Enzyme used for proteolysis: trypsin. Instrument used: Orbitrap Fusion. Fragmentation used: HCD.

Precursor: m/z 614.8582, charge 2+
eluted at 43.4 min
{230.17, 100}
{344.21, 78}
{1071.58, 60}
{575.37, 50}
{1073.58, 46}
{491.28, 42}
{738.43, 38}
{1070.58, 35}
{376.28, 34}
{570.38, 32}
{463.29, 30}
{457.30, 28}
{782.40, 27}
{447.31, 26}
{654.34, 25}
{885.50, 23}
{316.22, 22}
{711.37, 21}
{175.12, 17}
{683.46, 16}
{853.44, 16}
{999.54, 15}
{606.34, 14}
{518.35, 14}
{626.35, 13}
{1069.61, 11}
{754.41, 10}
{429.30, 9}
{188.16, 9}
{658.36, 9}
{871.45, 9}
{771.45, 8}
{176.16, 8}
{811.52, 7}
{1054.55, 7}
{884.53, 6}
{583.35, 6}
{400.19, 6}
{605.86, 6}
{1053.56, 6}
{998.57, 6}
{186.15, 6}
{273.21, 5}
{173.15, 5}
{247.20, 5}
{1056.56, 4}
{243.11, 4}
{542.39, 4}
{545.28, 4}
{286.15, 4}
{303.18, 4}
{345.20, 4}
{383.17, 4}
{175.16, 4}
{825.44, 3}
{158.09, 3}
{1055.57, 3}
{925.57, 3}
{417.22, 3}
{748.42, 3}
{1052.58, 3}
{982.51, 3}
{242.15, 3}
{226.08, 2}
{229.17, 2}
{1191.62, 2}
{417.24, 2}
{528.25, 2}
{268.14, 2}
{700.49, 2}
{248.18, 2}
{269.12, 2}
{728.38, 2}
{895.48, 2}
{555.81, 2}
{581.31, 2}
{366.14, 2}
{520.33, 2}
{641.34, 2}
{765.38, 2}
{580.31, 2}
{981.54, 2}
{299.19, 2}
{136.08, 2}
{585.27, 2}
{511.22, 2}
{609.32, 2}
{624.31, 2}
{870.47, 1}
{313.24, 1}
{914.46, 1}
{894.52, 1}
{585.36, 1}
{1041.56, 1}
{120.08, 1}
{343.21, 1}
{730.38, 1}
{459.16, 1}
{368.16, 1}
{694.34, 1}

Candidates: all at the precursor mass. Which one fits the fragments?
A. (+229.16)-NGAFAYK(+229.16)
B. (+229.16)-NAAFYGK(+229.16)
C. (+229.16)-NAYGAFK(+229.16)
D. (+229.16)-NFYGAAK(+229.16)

Option D: (+229.16)-NFYGAAK(+229.16).

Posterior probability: 99%
Interpreted peaks: 376.28 is y1, 447.31 is y2, 518.35 is y3, 575.37 is y4, 738.43 is y5, 885.50 is y6, 344.21 is b1, 491.28 is b2, 654.34 is b3, 711.37 is b4, 782.40 is b5, 853.44 is b6, 429.30 is y2-18, 694.34 is b4-17, 765.38 is b5-17, 316.22 is a1, 463.29 is a2, 626.35 is a3, 754.41 is a5, 825.44 is a6, 605.86 is precursor-18^2, 606.34 is precursor-17^2, 368.16 is internal FYG, 120.08 is F immonium, 136.08 is Y immonium, 230.17 is whole tag
Likely co-fragmented peptide: (+229.16)-NLILQNQR (2+, m/z 614.37): 175.12 is y1, 303.18 is y2, 417.22 is y3, 457.30 is b2, 545.28 is y4, 570.38 is b3, 658.36 is y5, 683.46 is b4, 771.45 is y6, 811.52 is b5, 884.53 is y7, 925.57 is b6